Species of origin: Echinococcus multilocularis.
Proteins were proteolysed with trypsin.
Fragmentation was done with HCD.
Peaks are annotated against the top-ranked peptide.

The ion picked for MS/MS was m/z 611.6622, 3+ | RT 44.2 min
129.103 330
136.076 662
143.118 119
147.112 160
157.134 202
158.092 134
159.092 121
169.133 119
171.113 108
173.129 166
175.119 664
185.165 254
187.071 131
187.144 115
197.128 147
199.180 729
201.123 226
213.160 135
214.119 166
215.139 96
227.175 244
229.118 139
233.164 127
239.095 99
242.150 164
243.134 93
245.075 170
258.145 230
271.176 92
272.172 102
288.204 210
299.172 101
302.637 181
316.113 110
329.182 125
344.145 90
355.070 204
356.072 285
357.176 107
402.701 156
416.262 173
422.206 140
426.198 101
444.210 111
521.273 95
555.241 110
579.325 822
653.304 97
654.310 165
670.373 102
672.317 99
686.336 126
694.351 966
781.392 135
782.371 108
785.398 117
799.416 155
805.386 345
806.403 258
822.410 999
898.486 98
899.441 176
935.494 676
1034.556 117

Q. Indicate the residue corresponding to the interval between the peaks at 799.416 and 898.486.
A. The distance between the peaks is 99.070, which fits the residue mass of valine (V), 99.068.

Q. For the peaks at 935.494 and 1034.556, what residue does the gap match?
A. They sit 99.062 apart, and that matches valine (V) (residue mass 99.068).

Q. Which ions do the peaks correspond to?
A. 136.08 is immonium Y; 143.12 is int. GL-CO; 158.09 is y1-NH3; 171.11 is int. GL; 173.13 is int. LS-CO; 175.12 is y1; 185.17 is int. VL-CO; 187.07 is int. AD; 199.18 is a2; 201.12 is int. LS; 213.16 is int. VL; 227.18 is b2; 229.12 is int. EV; 242.15 is int. LQ; 245.08 is int. DE; 258.15 is int. LSG; 271.18 is y2-NH3; 288.20 is y2; 316.11 is int. ADE; 329.18 is int. SGLA; 344.15 is int. DEV; 357.18 is int. LQD; 402.70 is y6-H2O++; 416.26 is y3; 579.33 is y4; 670.37 is b7; 694.35 is y5; 799.42 is b8; 805.39 is y6-NH3; 822.41 is y6; 898.49 is b9; 935.49 is y7; 1034.56 is y8

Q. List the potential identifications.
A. LLSGLADEVLQDYQIR (0.99)

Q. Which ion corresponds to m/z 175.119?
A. The ion y1 gives the peak at m/z 175.119; it corresponds to the last residue (R), charge 1+.

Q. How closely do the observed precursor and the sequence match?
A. Referenced to the computed m/z of 611.6633, the error is -1.7 ppm.